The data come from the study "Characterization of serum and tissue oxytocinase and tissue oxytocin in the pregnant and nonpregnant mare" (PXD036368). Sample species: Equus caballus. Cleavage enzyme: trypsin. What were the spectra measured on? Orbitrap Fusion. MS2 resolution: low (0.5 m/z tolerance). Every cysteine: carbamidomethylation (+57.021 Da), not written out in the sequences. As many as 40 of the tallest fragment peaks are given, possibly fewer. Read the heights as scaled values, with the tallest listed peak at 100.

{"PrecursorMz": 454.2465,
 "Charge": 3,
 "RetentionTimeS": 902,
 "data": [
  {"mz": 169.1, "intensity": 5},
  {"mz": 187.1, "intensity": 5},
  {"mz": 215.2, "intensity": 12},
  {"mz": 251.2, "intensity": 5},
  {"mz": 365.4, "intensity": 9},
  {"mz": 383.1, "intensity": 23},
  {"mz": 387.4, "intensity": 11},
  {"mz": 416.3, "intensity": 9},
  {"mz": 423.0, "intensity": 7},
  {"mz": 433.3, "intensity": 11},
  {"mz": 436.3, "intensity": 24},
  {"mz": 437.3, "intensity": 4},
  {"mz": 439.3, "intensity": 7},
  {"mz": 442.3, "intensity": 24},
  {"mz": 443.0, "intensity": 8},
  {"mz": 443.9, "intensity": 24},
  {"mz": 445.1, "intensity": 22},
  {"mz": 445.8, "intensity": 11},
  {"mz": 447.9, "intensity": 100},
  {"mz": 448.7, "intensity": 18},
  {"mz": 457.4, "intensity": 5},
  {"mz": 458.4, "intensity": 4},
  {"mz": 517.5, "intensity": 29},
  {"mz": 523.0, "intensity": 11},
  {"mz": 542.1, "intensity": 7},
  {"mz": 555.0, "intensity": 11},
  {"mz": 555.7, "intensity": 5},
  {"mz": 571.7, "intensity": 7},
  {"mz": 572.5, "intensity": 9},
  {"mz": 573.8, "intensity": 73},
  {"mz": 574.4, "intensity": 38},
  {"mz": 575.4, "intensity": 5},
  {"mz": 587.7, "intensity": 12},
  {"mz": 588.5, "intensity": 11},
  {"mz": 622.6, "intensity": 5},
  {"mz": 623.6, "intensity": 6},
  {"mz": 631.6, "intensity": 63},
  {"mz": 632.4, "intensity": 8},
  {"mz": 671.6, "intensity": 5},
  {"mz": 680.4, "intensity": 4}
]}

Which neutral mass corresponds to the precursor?
In daltons, 1359.718, from (m/z − 1.00728) × 3.

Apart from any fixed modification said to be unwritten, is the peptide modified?
Yes, this peptide has oxidation on M4.

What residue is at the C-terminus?
Lysine, K.

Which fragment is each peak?
457.4	y4
387.4	y7++
517.5	y9++
573.8	y10++
383.1	y10+++
631.6	y11++
215.2	b2
588.5	b5
439.3	y4-H2O
187.1	a2
443.9	y8++ or b8-H2O++

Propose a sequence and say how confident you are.
VDLM[Oxidation]LSTQPGRK - 99%

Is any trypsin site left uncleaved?
Yes, 1: after R11.

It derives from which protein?
Solute carrier family 3 member 2 (SLC3A2, A0A3Q2HBF9), residues 558 to 569.